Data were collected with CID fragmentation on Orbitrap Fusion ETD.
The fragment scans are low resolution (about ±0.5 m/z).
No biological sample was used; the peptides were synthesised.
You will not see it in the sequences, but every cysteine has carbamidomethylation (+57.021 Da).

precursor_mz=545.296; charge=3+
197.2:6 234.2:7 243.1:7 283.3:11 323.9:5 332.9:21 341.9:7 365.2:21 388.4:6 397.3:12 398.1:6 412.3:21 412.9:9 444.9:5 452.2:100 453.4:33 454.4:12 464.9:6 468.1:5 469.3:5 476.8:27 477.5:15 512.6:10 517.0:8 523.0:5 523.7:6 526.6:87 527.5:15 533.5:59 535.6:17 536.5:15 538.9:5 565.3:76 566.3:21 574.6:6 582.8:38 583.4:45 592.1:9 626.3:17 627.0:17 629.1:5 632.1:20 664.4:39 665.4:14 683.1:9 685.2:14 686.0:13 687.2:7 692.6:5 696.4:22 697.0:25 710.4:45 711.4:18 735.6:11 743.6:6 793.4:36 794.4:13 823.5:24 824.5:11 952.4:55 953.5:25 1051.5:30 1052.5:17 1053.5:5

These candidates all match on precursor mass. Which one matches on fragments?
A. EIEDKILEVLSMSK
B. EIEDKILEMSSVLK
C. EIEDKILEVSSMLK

A, which is EIEDKILEVLSMSK. Counting the matched b and y ions gives 15 for A, 10 for B and 12 for C.

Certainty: very strong, 99%
Peak annotations:
234.2 y2
243.1 b2
283.3 y5^2
332.9 y6^2
365.2 y3
388.4 y7-H2O^2
397.3 y7^2
412.3 b7-H2O^2
444.9 y8-H2O^2
452.2 y4
453.4 y4+i
476.8 b8-H2O^2
535.6 b9^2
565.3 y5
566.3 y5+i
574.6 y10^2
582.8 b10-H2O^2
592.1 b10^2
626.3 b11-H2O^2
632.1 y11^2
664.4 y6
665.4 y6+i
696.4 y12^2
710.4 b6-H2O
735.6 b13-H2O^2
793.4 y7
794.4 y7+i
823.5 b7-H2O
824.5 b7-H2O+i